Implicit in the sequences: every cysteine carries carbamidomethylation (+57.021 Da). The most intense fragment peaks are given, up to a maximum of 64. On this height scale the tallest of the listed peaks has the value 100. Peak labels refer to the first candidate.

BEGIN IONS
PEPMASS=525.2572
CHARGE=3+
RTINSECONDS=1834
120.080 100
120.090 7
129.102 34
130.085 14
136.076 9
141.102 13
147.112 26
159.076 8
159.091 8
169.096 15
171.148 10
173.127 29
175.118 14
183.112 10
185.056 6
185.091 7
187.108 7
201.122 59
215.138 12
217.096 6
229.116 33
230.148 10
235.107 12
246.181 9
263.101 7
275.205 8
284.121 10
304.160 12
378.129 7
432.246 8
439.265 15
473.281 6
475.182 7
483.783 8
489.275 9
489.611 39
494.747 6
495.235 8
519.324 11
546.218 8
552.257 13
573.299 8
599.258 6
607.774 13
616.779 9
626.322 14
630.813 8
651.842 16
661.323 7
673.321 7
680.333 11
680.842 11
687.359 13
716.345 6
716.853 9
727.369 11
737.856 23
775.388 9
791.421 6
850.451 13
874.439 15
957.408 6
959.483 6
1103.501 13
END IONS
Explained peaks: y1 +K 147.11 | y2 +V 246.18 | y4 +GE 432.25 | y6 +GH 626.32 | y7 +T 727.37 | y8 +F 874.44 | y9^2 +N(deam) 495.24 | y10 +N 1103.50 | y10^2 552.26 | y11^2 +E 616.78 | y12^2 +L 673.32 | b2 +ID 229.12 | y1-18 129.10 | y1-17 130.09 | y11-18^2 607.77 | a2 201.12 | Imm-F 120.08
Match: IDLENN(deam)FTGHGEVK - 0.55; else IDLEN(deam)NFTGHGEVK - 0.35
These differ only in where the modification sits.
Protein match: Fatty acid synthase (fasn-1, P91871)
Location: 1366-1379
Taxon: Caenorhabditis elegans
Neutral mass: 1572.750 Da

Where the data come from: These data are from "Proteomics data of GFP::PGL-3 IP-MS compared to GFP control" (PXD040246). Source organism: Caenorhabditis elegans. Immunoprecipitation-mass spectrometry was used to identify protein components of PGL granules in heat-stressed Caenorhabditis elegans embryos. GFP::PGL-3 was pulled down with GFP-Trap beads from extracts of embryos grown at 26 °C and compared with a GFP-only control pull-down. The sample: material: embryos; treatment: heat stress (26 °C); extract: GFP-Trap immunoprecipitation. Enzyme: trypsin. The fragmentation method was HCD, and the measurements were made on Orbitrap Exploris 480.